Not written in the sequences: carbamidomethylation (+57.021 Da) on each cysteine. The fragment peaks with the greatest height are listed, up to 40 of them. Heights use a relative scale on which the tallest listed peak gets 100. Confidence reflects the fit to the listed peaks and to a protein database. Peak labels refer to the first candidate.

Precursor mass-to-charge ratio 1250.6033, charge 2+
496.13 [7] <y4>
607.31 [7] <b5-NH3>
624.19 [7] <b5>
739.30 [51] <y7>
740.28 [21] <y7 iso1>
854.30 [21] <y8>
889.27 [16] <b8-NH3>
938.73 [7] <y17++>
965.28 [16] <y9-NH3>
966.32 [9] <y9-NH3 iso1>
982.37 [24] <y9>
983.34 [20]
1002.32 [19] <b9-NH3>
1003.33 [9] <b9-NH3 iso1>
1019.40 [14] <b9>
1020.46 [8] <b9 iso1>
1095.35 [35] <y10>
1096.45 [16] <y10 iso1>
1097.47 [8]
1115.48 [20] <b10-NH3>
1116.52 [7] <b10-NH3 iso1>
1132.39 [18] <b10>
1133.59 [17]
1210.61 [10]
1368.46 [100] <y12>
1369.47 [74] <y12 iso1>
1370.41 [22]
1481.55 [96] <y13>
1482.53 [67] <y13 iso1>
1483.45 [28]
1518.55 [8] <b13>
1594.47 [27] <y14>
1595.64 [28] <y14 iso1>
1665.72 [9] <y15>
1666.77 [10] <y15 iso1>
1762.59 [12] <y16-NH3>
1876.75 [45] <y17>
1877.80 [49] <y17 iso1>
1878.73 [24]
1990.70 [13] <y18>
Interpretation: AYM[+15.9949]QNPNAIILCIQDGSVDAER[+6.0201]
Probability: 0.99
Modified residues: oxidation on M3 and a heavy SILAC label on R22
Explained intensity: 87%
Backbone bonds with an ion: 11 of 21
Source protein: Dynamin-like GTPase OPA1, mitochondrial (OPA1, O60313)

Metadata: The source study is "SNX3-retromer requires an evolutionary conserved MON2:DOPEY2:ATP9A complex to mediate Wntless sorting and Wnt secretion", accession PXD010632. Source species: Homo sapiens. Recorded for this sample: strain: RPE-1; material: cell lysate; extract: GFP nanotrap immunoprecipitation; silac channels: GFP (light), GFP-SNX3 (medium), GFP-SNX12 (heavy). Digestion of the proteins employed trypsin. Instrument: LTQ Orbitrap Velos (fragmentation by CID). Fragments were measured at unit resolution, so match them within 0.5 m/z.